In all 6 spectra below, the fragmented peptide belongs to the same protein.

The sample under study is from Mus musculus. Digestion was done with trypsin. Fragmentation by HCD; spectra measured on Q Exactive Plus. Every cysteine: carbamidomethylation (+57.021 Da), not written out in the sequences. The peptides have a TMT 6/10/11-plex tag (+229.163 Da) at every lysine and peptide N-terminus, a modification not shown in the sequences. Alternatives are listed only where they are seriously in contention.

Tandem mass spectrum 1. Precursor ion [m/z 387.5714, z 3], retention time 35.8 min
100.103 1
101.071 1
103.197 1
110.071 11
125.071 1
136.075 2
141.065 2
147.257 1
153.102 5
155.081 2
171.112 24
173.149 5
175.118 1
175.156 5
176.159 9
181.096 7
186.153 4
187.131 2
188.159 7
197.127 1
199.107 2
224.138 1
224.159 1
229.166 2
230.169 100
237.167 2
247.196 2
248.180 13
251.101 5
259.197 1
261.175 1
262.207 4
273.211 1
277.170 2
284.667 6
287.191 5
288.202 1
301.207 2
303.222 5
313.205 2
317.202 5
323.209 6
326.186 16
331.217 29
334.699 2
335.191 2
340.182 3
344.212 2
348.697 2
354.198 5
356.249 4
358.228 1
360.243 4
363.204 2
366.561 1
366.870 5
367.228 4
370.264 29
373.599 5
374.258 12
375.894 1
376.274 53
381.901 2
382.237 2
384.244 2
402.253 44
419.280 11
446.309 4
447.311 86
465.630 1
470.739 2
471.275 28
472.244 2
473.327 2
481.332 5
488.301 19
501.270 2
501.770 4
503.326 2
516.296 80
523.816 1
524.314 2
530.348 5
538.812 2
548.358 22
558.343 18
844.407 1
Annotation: y1+ +K = 376.27, y2+ +A = 447.31, y2++ = 224.16, y3+ +T = 548.36, y4++ +P = 323.21, b1+ +T = 331.22, b2+ +A = 402.25, b3+ +N = 516.30, y3-H2O+ = 530.35, b2-H2O+ = 384.24, a1+ = 303.22, a2+ = 374.26, a3+ = 488.30, int PT-CO = 171.11, int PT-H2O = 181.10, int PT = 199.11, tag ion = 230.17
Likeliest peptide: TANPTAK (98%)

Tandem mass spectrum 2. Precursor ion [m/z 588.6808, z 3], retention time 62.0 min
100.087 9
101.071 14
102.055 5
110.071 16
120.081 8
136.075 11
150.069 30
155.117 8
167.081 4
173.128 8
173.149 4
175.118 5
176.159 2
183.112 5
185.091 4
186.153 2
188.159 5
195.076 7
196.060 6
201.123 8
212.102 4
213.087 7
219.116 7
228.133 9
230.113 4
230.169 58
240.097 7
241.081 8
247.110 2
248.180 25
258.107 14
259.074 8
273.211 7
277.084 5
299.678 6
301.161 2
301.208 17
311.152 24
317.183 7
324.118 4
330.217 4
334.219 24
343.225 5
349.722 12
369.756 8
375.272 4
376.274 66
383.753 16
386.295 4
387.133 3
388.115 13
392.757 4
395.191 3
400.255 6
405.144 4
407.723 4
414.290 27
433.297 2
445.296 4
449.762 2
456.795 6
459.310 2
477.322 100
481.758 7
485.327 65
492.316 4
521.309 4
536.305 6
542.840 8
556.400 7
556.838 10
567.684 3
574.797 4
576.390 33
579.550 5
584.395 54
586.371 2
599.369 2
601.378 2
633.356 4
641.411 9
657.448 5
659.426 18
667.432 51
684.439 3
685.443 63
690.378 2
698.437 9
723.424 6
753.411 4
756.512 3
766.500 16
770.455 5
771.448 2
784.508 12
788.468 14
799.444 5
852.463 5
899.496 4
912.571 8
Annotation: y1+ +K = 376.27, y2+ +T = 477.32, y3+ +V = 576.39, y4+ +M[Oxidation] = 723.42, y5+ +E = 852.46, b1+ +A = 301.21, b2+ +I = 414.29, b3+ +A = 485.33, b4+ +V = 584.40, b5+ +T = 685.44, b6+ +V = 784.51, b7+ +Q = 912.57, y2-H2O+ = 459.31, y4-CH4SO+ = 659.43, y5-CH4SO+ = 788.47, y6-H2O++ = 481.76, b5-H2O+ = 667.43, b6-H2O+ = 766.50, a1+ = 273.21, a2+ = 386.30, a4+ = 556.40, a5+ = 657.45, a6+ = 756.51, int VT-CO = 173.13, int VT-H2O = 183.11, int VT = 201.12, int M[Oxidation]V-CO = 219.12, int VQ = 228.13, int QE-CO = 230.11, int QE-H2O = 240.10, int M[Oxidation]V = 247.11, int QE = 258.11, int EM[Oxidation]-H2O = 259.07, int EM[Oxidation] = 277.08, int QEM[Oxidation]-H2O = 387.13, int QEM[Oxidation] = 405.14, Q immonium = 101.07, E immonium = 102.06, tag ion = 230.17
Likeliest peptide: AIAVTVQEM[Oxidation]VTK (99%)

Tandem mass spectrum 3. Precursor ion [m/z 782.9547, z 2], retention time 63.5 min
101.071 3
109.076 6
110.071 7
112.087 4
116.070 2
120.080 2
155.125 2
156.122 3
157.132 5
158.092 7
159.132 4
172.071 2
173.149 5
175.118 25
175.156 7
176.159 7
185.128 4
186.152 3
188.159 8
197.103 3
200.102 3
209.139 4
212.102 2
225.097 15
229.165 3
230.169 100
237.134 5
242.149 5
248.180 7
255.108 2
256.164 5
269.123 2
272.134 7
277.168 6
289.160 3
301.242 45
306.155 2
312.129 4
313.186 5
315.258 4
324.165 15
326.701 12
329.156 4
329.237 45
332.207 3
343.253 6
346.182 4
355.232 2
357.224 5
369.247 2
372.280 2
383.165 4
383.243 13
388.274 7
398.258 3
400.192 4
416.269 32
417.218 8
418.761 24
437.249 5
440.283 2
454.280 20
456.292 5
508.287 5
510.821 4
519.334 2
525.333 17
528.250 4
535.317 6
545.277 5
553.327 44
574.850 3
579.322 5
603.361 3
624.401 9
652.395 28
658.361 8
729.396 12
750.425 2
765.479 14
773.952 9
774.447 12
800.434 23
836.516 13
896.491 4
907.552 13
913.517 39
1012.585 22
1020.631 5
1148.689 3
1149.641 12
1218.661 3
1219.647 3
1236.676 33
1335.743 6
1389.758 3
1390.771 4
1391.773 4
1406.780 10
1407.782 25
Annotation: y1+ +R = 175.12, y2+ +N = 289.16, y3+ +G = 346.18, y4+ +A = 417.22, y5+ +Q = 545.28, y6+ +L = 658.36, y7+ +A = 729.40, y8+ +A = 800.43, y9+ +L = 913.52, y10+ +V = 1012.59, y11+ +H = 1149.64, y12+ +S = 1236.68, b1+ +V = 329.24, b2+ +S = 416.27, b3+ +H = 553.33, b4+ +V = 652.40, b5+ +L = 765.48, b6+ +A = 836.52, b6++ = 418.76, b7+ +A = 907.55, b7++ = 454.28, b8+ +L = 1020.63, b8++ = 510.82, b9+ +Q = 1148.69, b9++ = 574.85, y1-NH3+ = 158.09, y2-NH3+ = 272.13, y3-NH3+ = 329.16, y4-NH3+ = 400.19, y5-NH3+ = 528.25, y9-NH3+ = 896.49, y12-H2O+ = 1218.66, y12-NH3+ = 1219.65, b2-H2O+ = 398.26, b3-H2O+ = 535.32, a1+ = 301.24, a2+ = 388.27, a3+ = 525.33, a4+ = 624.40, parent-H2O++ = 773.95, parent-NH3++ = 774.45, int LA-CO = 157.13, int GN = 172.07, int LA = 185.13, int SH-CO = 197.10, int QA = 200.10, int HV-CO = 209.14, int SH = 225.10, int HV = 237.13, int LQ = 242.15, int LAA = 256.16, int SHV-H2O = 306.16, int ALQ = 313.19, int SHV = 324.17, int VLAA = 355.23, int LAAL = 369.25, int SHVL = 437.25, Q immonium = 101.07, H immonium = 110.07, R-NH3 immonium = 112.09, tag ion = 230.17
Likeliest peptide: VSHVLAALQAGNR (99%)

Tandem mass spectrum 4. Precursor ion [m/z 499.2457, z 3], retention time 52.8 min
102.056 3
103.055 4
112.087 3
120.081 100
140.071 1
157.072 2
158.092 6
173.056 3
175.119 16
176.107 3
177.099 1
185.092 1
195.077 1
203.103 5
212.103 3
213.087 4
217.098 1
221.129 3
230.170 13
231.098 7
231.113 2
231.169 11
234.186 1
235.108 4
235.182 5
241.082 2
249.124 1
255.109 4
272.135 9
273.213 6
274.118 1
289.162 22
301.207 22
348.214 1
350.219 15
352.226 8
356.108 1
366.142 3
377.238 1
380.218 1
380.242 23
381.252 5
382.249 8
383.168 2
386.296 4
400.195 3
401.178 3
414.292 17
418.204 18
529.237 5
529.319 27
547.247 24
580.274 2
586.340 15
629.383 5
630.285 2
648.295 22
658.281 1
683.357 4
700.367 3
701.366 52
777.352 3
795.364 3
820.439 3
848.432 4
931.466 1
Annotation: y1+ +R = 175.12, y2+ +N = 289.16, y3+ +E = 418.20, y4+ +E = 547.25, y5+ +T = 648.30, y6+ +F = 795.36, b1+ +A = 301.21, b2+ +L = 414.29, b3+ +D = 529.32, b4+ +G = 586.34, b5+ +D = 701.37, b6+ +F = 848.43, y1-NH3+ = 158.09, y2-NH3+ = 272.14, y3-H2O+ = 400.20, y3-NH3+ = 401.18, y4-H2O+ = 529.24, y5-H2O+ = 630.29, y6-H2O+ = 777.35, b5-H2O+ = 683.36, b7-H2O+ = 931.47, a1+ = 273.21, a2+ = 386.30, a6+ = 820.44, int DG = 173.06, int TE-CO = 203.10, int TE-H2O = 213.09, int FT-CO = 221.13, int TE = 231.10, int FT-H2O = 231.11, int FT = 249.12, E immonium = 102.06, R-NH3 immonium = 112.09, F immonium = 120.08, tag ion = 230.17
Likeliest peptide: ALDGDFTEENR (99%)

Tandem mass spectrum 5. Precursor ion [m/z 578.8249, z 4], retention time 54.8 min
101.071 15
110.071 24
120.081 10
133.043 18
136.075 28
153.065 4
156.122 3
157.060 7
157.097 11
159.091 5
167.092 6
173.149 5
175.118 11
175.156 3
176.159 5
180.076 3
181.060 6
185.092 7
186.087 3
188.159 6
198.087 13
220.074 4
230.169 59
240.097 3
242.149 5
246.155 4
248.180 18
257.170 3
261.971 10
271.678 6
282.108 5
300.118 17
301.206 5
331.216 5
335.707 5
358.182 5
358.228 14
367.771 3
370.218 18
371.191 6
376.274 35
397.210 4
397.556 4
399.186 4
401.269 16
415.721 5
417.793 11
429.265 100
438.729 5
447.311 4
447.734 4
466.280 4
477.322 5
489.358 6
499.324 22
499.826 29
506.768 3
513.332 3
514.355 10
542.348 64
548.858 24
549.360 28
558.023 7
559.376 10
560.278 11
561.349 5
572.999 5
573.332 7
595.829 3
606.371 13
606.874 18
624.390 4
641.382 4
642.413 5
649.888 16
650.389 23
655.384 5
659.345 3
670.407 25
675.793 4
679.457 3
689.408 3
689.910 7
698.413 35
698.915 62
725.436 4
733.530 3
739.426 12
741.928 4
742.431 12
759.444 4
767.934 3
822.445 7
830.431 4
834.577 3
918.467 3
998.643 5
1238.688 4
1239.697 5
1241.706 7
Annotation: y1+ +K = 376.27, y2+ +K = 733.53, y3+ +T = 834.58, y3++ = 417.79, y4++ +Y = 499.32, y5++ +V = 548.86, y6++ +D = 606.37, y7++ +S = 649.89, y8++ +P = 698.41, y9++ +S = 741.93, b1+ +A = 301.21, b2+ +G = 358.23, b3+ +A = 429.27, b4+ +L = 542.35, b5+ +Q = 670.41, b6+ +C = 830.43, y8-H2O++ = 689.41, a3+ = 401.27, a4+ = 514.36, a5+ = 642.41, int GAL = 242.15, int PSD-H2O = 282.11, int PSD = 300.12, int PSDV = 399.19, Q immonium = 101.07, C(cam) immonium = 133.04, Y immonium = 136.08, tag ion = 230.17, y5++ iso1 = 549.36, y6++ iso1 = 606.87, y7++ iso1 = 650.39
Likeliest peptide: AGALQCSPSDVYTKK (99%)

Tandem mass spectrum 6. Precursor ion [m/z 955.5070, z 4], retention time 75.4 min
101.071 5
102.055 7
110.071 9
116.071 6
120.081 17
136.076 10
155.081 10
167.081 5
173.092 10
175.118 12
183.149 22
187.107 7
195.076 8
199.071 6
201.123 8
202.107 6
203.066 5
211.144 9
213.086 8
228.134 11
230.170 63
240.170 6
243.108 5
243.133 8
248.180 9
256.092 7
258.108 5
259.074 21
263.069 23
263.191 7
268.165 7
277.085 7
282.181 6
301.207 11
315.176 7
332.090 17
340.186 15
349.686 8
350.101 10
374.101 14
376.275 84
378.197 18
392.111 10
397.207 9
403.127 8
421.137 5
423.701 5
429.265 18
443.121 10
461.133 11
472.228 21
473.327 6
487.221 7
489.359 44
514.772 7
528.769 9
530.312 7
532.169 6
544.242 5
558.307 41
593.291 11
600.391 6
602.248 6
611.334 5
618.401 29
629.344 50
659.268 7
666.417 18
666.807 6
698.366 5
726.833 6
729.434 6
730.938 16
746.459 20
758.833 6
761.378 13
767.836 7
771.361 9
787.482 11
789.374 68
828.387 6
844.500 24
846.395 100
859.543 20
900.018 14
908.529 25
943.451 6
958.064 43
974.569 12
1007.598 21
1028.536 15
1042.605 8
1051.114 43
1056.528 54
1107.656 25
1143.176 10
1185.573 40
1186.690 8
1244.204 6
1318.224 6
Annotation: y1+ +K = 376.28, y2+ +I = 489.36, y3+ +E = 618.40, y4+ +Q = 746.46, y5+ +L = 859.54, y6+ +D = 974.57, y7++ +K = 666.42, y8++ +E = 730.94, y9++ +L = 787.48, y10++ +N = 844.50, y11++ +Q = 908.53, y12++ +V = 958.06, y13++ +V = 1007.60, y14++ +S = 1051.11, y15++ +L = 1107.66, y16++ +A = 1143.18, y17++ +S = 1186.69, y18++ +D = 1244.20, b1+ +A = 301.21, b2+ +Q = 429.27, b3+ +E = 558.31, b4+ +A = 629.34, b5+ +C = 789.37, b6+ +G = 846.40, b7+ +P = 943.45, b8+ +L = 1056.53, b9+ +E = 1185.57, y3-H2O+ = 600.39, y4-NH3+ = 729.43, y11-NH3++ = 900.02, y14-NH3++ = 1042.61, b4-H2O+ = 611.33, b5-H2O+ = 771.36, b6-H2O+ = 828.39, a3+ = 530.31, a5+ = 761.38, a8+ = 1028.54, int GP = 155.08, int PL-CO = 183.15, int SV = 187.11, int LS = 201.12, int DS = 203.07, int PL = 211.14, int VQ = 228.13, int QN = 243.11, int LE = 243.13, int QE = 258.11, int EM[Oxidation]-H2O = 259.07, int M[Oxidation]D = 263.07, int GPL = 268.17, int EM[Oxidation] = 277.09, int M[Oxidation]DS-H2O = 332.09, int PLE = 340.19, int M[Oxidation]DS = 350.10, int EM[Oxidation]D-H2O = 374.10, int EM[Oxidation]D = 392.11, int GPLE = 397.21, int M[Oxidation]DSA = 421.14, int PLEM[Oxidation] = 487.22, int PLEM[Oxidation]D = 602.25, Q immonium = 101.07, E immonium = 102.06, tag ion = 230.17
Likeliest peptide: AQEACGPLEM[Oxidation]DSALSVVQNLEKDLQEIK (99%)

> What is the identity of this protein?
Talin-1 (Tln1, P26039).